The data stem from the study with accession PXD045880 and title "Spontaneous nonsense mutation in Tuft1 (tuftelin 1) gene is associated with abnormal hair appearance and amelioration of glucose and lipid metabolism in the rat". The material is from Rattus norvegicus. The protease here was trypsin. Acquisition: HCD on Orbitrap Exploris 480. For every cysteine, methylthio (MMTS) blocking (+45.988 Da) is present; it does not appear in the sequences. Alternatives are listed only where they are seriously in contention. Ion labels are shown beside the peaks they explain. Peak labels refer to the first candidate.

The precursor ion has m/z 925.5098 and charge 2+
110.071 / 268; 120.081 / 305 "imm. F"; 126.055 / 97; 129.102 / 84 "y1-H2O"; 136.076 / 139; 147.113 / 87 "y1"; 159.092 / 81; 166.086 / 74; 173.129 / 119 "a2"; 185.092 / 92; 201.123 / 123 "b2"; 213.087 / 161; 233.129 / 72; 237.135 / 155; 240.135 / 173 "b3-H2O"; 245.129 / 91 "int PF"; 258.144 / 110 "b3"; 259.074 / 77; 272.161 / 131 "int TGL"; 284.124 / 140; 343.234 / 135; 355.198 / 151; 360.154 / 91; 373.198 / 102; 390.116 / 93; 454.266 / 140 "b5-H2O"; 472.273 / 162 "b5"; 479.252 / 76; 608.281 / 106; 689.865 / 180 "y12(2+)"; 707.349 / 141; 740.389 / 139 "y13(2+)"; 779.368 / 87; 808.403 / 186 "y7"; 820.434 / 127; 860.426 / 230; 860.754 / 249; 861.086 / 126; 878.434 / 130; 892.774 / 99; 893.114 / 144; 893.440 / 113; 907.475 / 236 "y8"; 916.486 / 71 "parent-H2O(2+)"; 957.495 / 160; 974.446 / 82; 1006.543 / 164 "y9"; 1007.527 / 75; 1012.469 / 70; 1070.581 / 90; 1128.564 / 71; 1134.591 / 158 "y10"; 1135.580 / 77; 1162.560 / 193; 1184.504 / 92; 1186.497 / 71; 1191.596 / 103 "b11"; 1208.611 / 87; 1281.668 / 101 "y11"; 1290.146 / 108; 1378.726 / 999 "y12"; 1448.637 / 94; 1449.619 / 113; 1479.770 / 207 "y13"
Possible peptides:
1) VTGLTPFQVVCLQASLK | 90%
Mods: only the fixed ones; Protein: Bile acid-CoA:amino acid N-acyltransferase (Baat, Q63276); Observed mass: 1849.005 Da